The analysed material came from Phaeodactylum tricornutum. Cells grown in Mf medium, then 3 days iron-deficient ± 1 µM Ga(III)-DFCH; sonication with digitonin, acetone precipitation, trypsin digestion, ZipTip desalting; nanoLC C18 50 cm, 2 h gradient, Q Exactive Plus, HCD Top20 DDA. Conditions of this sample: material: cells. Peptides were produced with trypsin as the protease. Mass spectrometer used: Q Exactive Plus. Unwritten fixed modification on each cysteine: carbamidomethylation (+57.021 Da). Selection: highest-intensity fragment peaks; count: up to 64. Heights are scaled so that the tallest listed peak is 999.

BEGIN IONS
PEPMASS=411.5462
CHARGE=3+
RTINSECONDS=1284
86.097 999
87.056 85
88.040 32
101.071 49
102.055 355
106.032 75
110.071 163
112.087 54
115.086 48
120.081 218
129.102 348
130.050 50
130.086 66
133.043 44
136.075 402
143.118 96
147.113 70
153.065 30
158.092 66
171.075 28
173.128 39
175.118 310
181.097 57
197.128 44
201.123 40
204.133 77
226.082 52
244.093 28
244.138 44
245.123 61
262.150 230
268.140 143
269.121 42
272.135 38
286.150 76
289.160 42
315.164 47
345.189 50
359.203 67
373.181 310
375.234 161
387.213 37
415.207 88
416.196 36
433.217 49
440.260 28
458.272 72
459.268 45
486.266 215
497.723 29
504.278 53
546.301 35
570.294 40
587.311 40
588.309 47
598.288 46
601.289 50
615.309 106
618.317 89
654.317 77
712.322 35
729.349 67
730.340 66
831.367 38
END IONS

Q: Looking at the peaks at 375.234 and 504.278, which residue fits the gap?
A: The gap comes to 129.044. The residue that fits is glutamate (E), residue mass 129.043.

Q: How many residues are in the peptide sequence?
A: Residue count: 10.

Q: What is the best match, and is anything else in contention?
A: RSELENELSR
Estimated confidence: 99%

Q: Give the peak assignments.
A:
- 86.097: imm L/I
- 87.056: imm N
- 102.055: imm E
- 112.087: imm R-NH3
- 158.092: y1-NH3
- 173.128: int(LS-CO)
- 175.118: y1
- 201.123: int(LS)
- 226.082: int(EN-H2O)
- 244.093: int(EN)
- 244.138: b2
- 245.123: y2-NH3
- 262.150: y2
- 345.189: a3
- 373.181: b3
- 375.234: y3
- 458.272: a4
- 486.266: b4
- 504.278: y4
- 587.311: a5
- 601.289: y5-NH3
- 615.309: b5
- 618.317: y5
- 712.322: b6-NH3
- 729.349: b6
- 730.340: y6-NH3